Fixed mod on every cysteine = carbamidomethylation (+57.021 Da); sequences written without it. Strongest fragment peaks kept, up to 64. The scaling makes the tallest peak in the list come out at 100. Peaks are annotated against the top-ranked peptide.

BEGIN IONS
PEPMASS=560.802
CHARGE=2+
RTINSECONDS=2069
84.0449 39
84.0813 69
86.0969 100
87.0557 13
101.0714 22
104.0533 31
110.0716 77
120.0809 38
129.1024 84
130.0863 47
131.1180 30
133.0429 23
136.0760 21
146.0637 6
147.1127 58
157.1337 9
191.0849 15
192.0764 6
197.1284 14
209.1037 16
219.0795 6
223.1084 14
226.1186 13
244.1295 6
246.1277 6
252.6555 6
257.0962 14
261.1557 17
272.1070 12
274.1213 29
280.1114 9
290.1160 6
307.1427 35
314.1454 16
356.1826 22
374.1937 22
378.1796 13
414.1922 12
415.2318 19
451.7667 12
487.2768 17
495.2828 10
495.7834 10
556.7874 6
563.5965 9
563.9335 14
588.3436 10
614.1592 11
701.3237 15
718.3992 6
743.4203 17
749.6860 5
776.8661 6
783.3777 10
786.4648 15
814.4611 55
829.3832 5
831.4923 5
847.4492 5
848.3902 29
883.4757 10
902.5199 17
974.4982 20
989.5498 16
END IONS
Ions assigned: 147.1127 [y1 +K] | 307.1427 [y2 +C] | 378.1796 [y3 +A] | 718.3992 [y6 +RLA] | 831.4923 [y7 +L] | 902.5199 [y8 +A] | 451.7667 [y8++] | 989.5498 [y9 +S] | 495.2828 [y9++] | 219.0795 [b2 +MS] | 290.1160 [b3 +A] | 743.4203 [b7] | 814.4611 [b8 +A] | 974.4982 [b9 +C] | 129.1024 [y1-H2O] | 130.0863 [y1-NH3] | 272.1070 [b3-H2O] | 191.0849 [a2] | 786.4648 [a8] | 84.0813 [immonium K-NH3] | 86.0969 [immonium L/I] | 104.0533 [immonium M] | 133.0429 [immonium C(cam)] | 495.7834 [y9++ iso1]
Possible identities: {"MSALRLAACK": "confident"}
Calculated monoisotopic mass: 1119.5893 Da | Intensity explained: 51% | Measured neutral mass: 1119.589 Da | Order not fixed by the main ion series: R5-A7

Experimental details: The sample was obtained from Homo sapiens. Experimental condition: strain: U2OS; treatment: hydroxyurea; time: 24 h; extract: His10-SUMO-2 conjugate purification (denaturing). Proteolytic enzyme: trypsin. Dissociation method: HCD.